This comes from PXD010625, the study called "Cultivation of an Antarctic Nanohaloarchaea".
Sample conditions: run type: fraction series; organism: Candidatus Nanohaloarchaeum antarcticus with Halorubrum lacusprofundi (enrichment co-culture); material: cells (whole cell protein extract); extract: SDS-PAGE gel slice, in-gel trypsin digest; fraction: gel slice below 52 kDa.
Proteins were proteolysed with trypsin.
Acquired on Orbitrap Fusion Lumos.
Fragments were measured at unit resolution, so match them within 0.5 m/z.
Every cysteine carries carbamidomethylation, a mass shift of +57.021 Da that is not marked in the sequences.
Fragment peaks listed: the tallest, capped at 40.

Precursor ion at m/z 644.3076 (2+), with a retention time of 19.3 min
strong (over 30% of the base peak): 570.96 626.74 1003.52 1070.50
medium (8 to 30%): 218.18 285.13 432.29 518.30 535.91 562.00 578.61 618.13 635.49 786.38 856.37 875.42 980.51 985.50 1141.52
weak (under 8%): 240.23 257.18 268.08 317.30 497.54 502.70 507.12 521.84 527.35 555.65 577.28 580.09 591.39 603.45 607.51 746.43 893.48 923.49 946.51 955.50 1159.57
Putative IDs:
  FHGGGREDVDAK - 0.99
Modified residues: none
Chemical formula: C54H82N18O19
Precursor mass error: +0.2 ppm
Share of listed intensity explained: 68%
Residues the ladder does not order: G4-D8
Peak annotations:
* 218.18 = y2
* 257.18 = a2
* 285.13 = b2
* 432.29 = y4
* 535.91 = b10 2+
* 562.00 = y11-H2O 2+
* 570.96 = y11 2+
* 635.49 = prec-H2O 2+
* 856.37 = b8
* 946.51 = y9
* 955.50 = b9
* 985.50 = y10-H2O
* 1003.52 = y10
* 1070.50 = b10
* 1141.52 = b11